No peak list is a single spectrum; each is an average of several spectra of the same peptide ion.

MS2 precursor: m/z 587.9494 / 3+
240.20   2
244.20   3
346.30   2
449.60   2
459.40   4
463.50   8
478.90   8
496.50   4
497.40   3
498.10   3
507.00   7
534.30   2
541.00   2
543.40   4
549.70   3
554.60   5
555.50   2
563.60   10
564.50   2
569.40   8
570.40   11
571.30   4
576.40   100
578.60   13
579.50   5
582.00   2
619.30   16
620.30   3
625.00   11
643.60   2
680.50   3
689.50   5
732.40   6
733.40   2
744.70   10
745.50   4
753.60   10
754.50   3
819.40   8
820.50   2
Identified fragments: 346.30 = y3, 459.40 = y4, 463.50 = b7-H2O²⁺, 478.90 = y8²⁺, 543.40 = y9²⁺, 619.30 = y5, 620.30 = y5 13C, 625.00 = y10²⁺, 689.50 = y11²⁺, 732.40 = y6, 733.40 = y6 13C, 744.70 = y12-H2O²⁺ or y12-NH3²⁺, 753.60 = y12²⁺, 819.40 = y7, 820.50 = y7 13C
Best candidate: QKQEYEHSIC(+57.02)INGR - very strong
Modified residues: carbamidomethylation on C10; Molecular formula: C73H116N24O25S; Intensity explained: 33%; Residues the ladder does not order: Q1-K2, N12-R14

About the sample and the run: The specimen is from Rattus norvegicus. The method of fragmentation was CID. Fragments were measured at unit resolution, so match them within 0.5 m/z.